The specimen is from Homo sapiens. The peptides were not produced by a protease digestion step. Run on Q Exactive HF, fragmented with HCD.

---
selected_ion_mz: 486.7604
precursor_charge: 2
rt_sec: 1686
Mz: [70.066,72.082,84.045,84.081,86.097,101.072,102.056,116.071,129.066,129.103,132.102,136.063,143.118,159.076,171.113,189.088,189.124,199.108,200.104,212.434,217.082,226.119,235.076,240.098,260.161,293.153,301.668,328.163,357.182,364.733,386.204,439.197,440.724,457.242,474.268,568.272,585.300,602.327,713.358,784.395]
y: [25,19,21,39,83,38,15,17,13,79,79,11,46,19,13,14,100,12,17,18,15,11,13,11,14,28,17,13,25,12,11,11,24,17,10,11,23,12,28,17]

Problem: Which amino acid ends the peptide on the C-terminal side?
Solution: Leucine or isoleucine, written L/I.

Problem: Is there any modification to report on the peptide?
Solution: No, there is none to report.

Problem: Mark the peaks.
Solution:
132.102 → y1 +L
189.124 → y2 +G
260.161 → y3 +A
386.204 → b3 +KEQ
457.242 → b4 +A
585.300 → b5 +Q
293.153 → b5++
713.358 → b6 +Q
357.182 → b6++
784.395 → b7 +A
171.113 → y2-H2O
568.272 → b5-NH3
129.066 → int(AG)
200.104 → int(QA)
328.163 → int(QAQ)
84.045 → imm E-H2O
84.081 → imm K-NH3
86.097 → imm L/I
101.072 → imm Q
102.056 → imm E

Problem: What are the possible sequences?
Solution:
#1 KEQAQQAGL, probability 99%

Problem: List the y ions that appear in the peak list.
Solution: y1, y2 and y3.